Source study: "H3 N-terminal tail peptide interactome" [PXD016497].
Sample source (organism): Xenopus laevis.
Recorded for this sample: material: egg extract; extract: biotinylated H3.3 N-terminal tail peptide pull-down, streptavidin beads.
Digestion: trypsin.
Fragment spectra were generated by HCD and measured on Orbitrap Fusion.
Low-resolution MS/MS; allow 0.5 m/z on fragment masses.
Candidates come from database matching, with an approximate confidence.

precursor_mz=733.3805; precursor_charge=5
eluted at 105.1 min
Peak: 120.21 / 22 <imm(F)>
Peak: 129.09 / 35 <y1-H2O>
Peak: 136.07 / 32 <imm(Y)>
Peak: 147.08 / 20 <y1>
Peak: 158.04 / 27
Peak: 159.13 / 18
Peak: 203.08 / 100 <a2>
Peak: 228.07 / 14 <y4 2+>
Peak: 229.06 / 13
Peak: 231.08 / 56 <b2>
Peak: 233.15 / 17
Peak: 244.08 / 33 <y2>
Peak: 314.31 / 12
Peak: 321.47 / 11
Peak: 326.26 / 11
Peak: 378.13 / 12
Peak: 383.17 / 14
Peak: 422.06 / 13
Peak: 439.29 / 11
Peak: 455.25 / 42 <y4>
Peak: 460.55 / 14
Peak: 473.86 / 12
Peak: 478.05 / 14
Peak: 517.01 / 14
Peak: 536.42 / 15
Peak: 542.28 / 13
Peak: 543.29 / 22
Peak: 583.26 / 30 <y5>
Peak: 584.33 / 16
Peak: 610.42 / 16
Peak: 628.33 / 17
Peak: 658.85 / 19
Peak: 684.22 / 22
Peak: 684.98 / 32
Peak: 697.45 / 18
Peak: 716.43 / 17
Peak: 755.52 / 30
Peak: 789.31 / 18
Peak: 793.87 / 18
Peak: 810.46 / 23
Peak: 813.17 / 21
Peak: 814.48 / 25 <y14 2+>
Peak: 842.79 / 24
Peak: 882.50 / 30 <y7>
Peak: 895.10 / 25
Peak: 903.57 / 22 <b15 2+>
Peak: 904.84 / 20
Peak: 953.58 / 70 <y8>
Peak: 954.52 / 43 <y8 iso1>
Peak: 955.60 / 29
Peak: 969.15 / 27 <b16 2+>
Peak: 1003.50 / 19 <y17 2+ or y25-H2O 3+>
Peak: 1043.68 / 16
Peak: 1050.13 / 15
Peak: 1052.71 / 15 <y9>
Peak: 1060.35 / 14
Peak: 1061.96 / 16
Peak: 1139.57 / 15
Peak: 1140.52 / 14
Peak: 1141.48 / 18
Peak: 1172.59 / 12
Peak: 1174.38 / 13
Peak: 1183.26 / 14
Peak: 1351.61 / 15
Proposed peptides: {"MVVVAHENYLNMKEFMVFLNNSVAWLKPNPK": "99%"}
Chemical formula: C169H260N42O43S3
Precursor error: +1.4 ppm
Explained intensity: 45%
Backbone bonds with an ion: 11 of 30
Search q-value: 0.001
From protein: TRPM8 channel-associated factor homolog (LOC108711268, A0A1L8GZZ1)
Measured neutral mass: 3661.866 Da